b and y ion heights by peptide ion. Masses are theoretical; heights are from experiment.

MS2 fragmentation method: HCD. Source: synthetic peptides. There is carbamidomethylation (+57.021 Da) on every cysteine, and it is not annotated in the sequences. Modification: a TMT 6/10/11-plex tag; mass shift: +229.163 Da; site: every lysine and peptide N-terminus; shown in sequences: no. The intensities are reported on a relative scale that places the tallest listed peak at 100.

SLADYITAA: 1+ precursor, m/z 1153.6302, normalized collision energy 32
m/z 317.202; i 13; id b_1
m/z 430.286; i 16; id b_2
m/z 501.323; i 16; id b_3
m/z 616.350; i 100; id b_4
m/z 779.414; i 62; id b_5
m/z 892.498; i 37; id b_6
m/z 993.545; i 17; id b_7
m/z 1064.583; i 7; id b_8

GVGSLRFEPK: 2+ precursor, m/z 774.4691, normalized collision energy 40
m/z 287.192; i 22; id b_1
m/z 376.276; i 31; id y_1
m/z 386.260; i 22; id b_2
m/z 400.253; i 9; id b_6^2
m/z 443.282; i 7; id b_3
m/z 453.274; i 3; id y_5^2
m/z 473.328; i 100; id y_2
m/z 509.816; i 4; id y_6^2
m/z 530.314; i 21; id b_4
m/z 538.309; i 15; id b_8^2
m/z 581.843; i 3; id y_8^2
m/z 586.835; i 3; id b_9^2
m/z 602.371; i 8; id y_3
m/z 643.398; i 15; id b_5
m/z 749.440; i 14; id y_4
m/z 799.499; i 12; id b_6
m/z 905.541; i 4; id y_5
m/z 1075.610; i 31; id b_8
m/z 1162.678; i 10; id y_8
m/z 1172.662; i 5; id b_9

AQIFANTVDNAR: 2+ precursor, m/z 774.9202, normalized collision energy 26
m/z 301.207; i 25; id b_1
m/z 360.199; i 100; id y_3
m/z 429.266; i 25; id b_2
m/z 542.350; i 25; id b_3
m/z 1007.490; i 25; id y_9
m/z 1189.641; i 50; id b_9

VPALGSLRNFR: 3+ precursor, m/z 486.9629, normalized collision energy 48
m/z 175.119; i 32; id y_1
m/z 296.669; i 1; id y_4^2
m/z 322.187; i 9; id y_2
m/z 329.239; i 100; id b_1
m/z 353.211; i 2; id y_5^2
m/z 425.238; i 2; id y_7^2
m/z 426.291; i 13; id b_2
m/z 436.230; i 13; id y_3
m/z 481.780; i 3; id y_8^2
m/z 497.328; i 46; id b_3
m/z 512.329; i 2; id b_8^2
m/z 517.299; i 4; id y_9^2
m/z 565.825; i 18; id y_10^2
m/z 610.413; i 3; id b_4
m/z 667.434; i 4; id b_5
m/z 849.469; i 1; id y_7

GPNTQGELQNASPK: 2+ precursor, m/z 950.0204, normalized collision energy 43
m/z 287.192; i 31; id b_1
m/z 376.276; i 31; id y_1
m/z 384.244; i 2; id b_2
m/z 473.328; i 100; id y_2
m/z 498.287; i 21; id b_3
m/z 560.361; i 19; id y_3
m/z 599.335; i 15; id b_4
m/z 631.398; i 8; id y_4
m/z 727.394; i 16; id b_5
m/z 745.441; i 6; id y_5
m/z 784.415; i 11; id b_6
m/z 873.499; i 2; id y_6
m/z 913.458; i 30; id b_7
m/z 986.583; i 2; id y_7
m/z 1026.542; i 10; id b_8
m/z 1154.600; i 7; id b_9
m/z 1172.647; i 2; id y_9
m/z 1268.643; i 8; id b_10
m/z 1339.680; i 3; id b_11
m/z 1426.712; i 2; id b_12

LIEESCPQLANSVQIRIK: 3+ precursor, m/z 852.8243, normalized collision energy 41
m/z 323.234; i 2; id y_3^2
m/z 343.254; i 100; id b_1
m/z 376.276; i 48; id y_1
m/z 379.776; i 2; id y_4^2
m/z 443.805; i 2; id y_5^2
m/z 456.338; i 45; id b_2
m/z 489.360; i 25; id y_2
m/z 493.340; i 2; id y_6^2
m/z 536.856; i 4; id y_7^2
m/z 585.381; i 54; id b_3
m/z 593.877; i 4; id y_8^2
m/z 645.461; i 9; id y_3
m/z 685.938; i 4; id y_10^2
m/z 714.424; i 48; id b_4
m/z 749.967; i 4; id y_11^2
m/z 758.545; i 5; id y_4
m/z 798.493; i 20; id y_12^2
m/z 801.456; i 34; id b_5
m/z 878.509; i 4; id y_13^2
m/z 886.604; i 7; id y_5
m/z 922.025; i 2; id y_14^2
m/z 961.486; i 48; id b_6
m/z 985.672; i 5; id y_6
m/z 1072.704; i 11; id y_7
m/z 1107.609; i 4; id y_17^2
m/z 1257.784; i 20; id y_9
m/z 1370.868; i 9; id y_10
m/z 1498.927; i 4; id y_11
m/z 1595.979; i 9; id y_12

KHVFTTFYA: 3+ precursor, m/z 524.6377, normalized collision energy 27
m/z 253.118; i 28; id y_2
m/z 362.747; i 2; id b_2^2
m/z 412.281; i 5; id b_3^2
m/z 485.816; i 6; id b_4^2
m/z 536.339; i 10; id b_5^2
m/z 586.863; i 65; id b_6^2
m/z 660.397; i 100; id b_7^2
m/z 741.929; i 11; id b_8^2

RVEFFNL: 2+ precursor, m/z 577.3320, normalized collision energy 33
m/z 132.102; i 13; id y_1
m/z 246.145; i 19; id y_2
m/z 381.229; i 14; id b_4^2
m/z 386.271; i 7; id b_1
m/z 454.763; i 36; id b_5^2
m/z 485.340; i 3; id b_2
m/z 511.785; i 100; id b_6^2
m/z 614.382; i 11; id b_3
m/z 761.451; i 13; id b_4
m/z 908.519; i 22; id b_5
m/z 1022.562; i 8; id b_6

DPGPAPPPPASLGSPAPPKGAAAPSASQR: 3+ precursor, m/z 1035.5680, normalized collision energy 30
m/z 175.119; i 6; id y_1
m/z 303.178; i 1; id y_2
m/z 323.169; i 6; id y_6^2
m/z 345.197; i 82; id b_1
m/z 390.210; i 2; id y_3
m/z 442.250; i 3; id b_2
m/z 461.247; i 3; id y_4
m/z 499.271; i 13; id b_3
m/z 548.279; i 1; id y_5
m/z 596.324; i 2; id b_4
m/z 636.865; i 1; id y_11^2
m/z 645.331; i 19; id y_6
m/z 667.361; i 94; id b_5
m/z 685.391; i 3; id y_12^2
m/z 716.369; i 7; id y_7
m/z 733.917; i 100; id y_13^2
m/z 764.414; i 17; id b_6
m/z 769.436; i 1; id y_14^2
m/z 787.406; i 6; id y_8
m/z 817.962; i 44; id y_15^2
m/z 858.443; i 3; id y_9
m/z 861.467; i 16; id b_7
m/z 889.989; i 12; id y_17^2
m/z 915.464; i 9; id y_10
m/z 946.531; i 4; id y_18^2
m/z 990.047; i 4; id y_19^2
m/z 1025.566; i 5; id y_20^2
m/z 1074.092; i 4; id y_21^2
m/z 1095.620; i 5; id b_19^2
m/z 1122.619; i 23; id y_22^2
m/z 1124.130; i 3; id b_20^2
m/z 1126.609; i 7; id b_10
m/z 1159.649; i 4; id b_21^2
m/z 1171.145; i 28; id y_23^2
m/z 1195.168; i 5; id b_22^2
m/z 1213.641; i 5; id b_11
m/z 1219.671; i 84; id y_24^2
m/z 1230.686; i 12; id b_23^2
m/z 1255.190; i 2; id y_25^2
m/z 1272.722; i 2; id y_11
m/z 1303.716; i 11; id y_26^2
m/z 1322.729; i 1; id b_25^2
m/z 1326.725; i 5; id b_12
m/z 1332.227; i 3; id y_27^2
m/z 1369.775; i 8; id y_12
m/z 1380.753; i 49; id y_28^2
m/z 1383.747; i 5; id b_13
m/z 1465.792; i 4; id b_28^2
m/z 1466.828; i 36; id y_13
m/z 1470.779; i 13; id b_14
m/z 1537.865; i 4; id y_14
m/z 1634.918; i 14; id y_15
m/z 1638.869; i 13; id b_16
m/z 1721.950; i 2; id y_16
m/z 1778.971; i 4; id y_17

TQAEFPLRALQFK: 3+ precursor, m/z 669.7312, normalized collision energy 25
m/z 331.218; i 9; id b_1
m/z 376.276; i 8; id y_1
m/z 459.276; i 5; id b_2
m/z 523.344; i 11; id y_2
m/z 530.314; i 6; id b_3
m/z 586.835; i 9; id b_8^2
m/z 601.385; i 5; id y_8^2
m/z 622.353; i 5; id b_9^2
m/z 651.403; i 10; id y_3
m/z 659.356; i 62; id b_4
m/z 674.919; i 100; id y_9^2
m/z 742.925; i 5; id b_11^2
m/z 764.487; i 5; id y_4
m/z 774.959; i 6; id y_11^2
m/z 806.425; i 11; id b_5
m/z 816.459; i 5; id b_12^2
m/z 835.524; i 6; id y_5
m/z 838.988; i 16; id y_12^2

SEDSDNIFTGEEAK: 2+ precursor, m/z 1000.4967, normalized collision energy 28
m/z 317.202; i 15; id b_1
m/z 376.276; i 45; id y_1
m/z 446.245; i 23; id b_2
m/z 447.313; i 49; id y_2
m/z 561.272; i 100; id b_3
m/z 576.355; i 25; id y_3
m/z 648.304; i 10; id b_4
m/z 705.398; i 8; id y_4
m/z 762.419; i 31; id y_5
m/z 763.331; i 78; id b_5
m/z 863.467; i 37; id y_6
m/z 877.374; i 28; id b_6
m/z 990.458; i 39; id b_7
m/z 1010.536; i 44; id y_7
m/z 1123.620; i 7; id y_8
m/z 1137.526; i 15; id b_8
m/z 1237.663; i 27; id y_9
m/z 1295.595; i 2; id b_10
m/z 1424.638; i 5; id b_11
m/z 1439.722; i 18; id y_11
m/z 1553.680; i 6; id b_12
m/z 1624.718; i 3; id b_13